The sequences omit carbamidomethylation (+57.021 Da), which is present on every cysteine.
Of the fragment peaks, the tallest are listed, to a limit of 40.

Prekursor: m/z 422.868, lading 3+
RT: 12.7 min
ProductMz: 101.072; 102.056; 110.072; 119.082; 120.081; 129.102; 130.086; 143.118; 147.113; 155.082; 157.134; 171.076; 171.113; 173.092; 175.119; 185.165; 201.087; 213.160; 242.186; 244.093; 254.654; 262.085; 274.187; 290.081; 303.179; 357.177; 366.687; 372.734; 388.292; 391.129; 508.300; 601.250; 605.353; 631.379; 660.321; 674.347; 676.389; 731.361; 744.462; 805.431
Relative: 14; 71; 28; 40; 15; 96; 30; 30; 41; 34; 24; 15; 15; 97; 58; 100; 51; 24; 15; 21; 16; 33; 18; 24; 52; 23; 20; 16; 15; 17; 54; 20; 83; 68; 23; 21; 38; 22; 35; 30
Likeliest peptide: AETCEAPPHVR
How sure: confident
Mods: only the fixed ones | Chemical formula: C52H83N17O18S | Matched intensity: 42% | From protein: Isoquinoline 1-oxidoreductase, beta subunit (iorB, Q1D2Y3) | Protein's organism: Myxococcus xanthus | Order not fixed by the main ion series: A1-E2, T3-C4, P8-H9
What each peak is:
immonium E: 102.056
immonium H: 110.072
a2: 173.092
y1: 175.119
b2: 201.087
y4²⁺: 254.654
y2: 274.187
y5²⁺: 303.179
ETC internal: 391.129
y4: 508.300
y5: 605.353
y6: 676.389
y7: 805.431

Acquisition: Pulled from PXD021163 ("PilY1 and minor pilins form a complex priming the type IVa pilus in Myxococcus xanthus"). This one is from Myxococcus xanthus DK 1622. Conditions of this sample: strain: DK1622 derivative. Enzymatic digestion was performed using trypsin. The peptides were measured on Q Exactive.